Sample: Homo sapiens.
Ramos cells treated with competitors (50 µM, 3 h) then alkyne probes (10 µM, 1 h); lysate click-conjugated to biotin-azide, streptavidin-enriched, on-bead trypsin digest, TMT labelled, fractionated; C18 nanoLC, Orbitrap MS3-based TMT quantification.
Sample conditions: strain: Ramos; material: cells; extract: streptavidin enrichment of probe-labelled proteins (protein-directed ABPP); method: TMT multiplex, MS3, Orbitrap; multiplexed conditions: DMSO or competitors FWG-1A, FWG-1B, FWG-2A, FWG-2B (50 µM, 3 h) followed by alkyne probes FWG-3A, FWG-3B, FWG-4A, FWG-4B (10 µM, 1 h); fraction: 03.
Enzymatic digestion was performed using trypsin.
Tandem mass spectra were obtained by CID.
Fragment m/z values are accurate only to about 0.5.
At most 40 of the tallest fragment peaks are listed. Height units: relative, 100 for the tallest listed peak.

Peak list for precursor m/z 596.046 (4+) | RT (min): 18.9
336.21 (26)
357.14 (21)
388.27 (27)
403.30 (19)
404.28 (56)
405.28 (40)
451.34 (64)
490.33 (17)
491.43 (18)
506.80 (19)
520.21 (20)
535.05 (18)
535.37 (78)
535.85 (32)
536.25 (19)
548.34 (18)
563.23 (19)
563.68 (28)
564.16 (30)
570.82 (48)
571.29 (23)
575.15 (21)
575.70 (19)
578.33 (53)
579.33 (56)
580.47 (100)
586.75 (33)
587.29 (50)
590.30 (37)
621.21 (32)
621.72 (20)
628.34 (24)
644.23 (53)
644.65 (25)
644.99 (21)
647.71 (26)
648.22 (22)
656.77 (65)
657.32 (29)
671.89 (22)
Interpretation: NHAGSPGC(cam)EESDAGK(tmtpro)EK(tmtpro) (confidence 99%)
Molecular formula: C85[13C]14H159N25[15N]4O36S; Share of listed intensity explained: 23%; Bond coverage: 5 of 16; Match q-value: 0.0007; Observed mass: 2380.155 Da; Order taken from the database: N1-E10, D12-A13, G14-K15
Matched peaks: 451.34 is y1, 520.21 is b10²⁺, 563.68 is b11²⁺, 580.47 is y2, 621.21 is b7 or b12²⁺, 656.77 is b13²⁺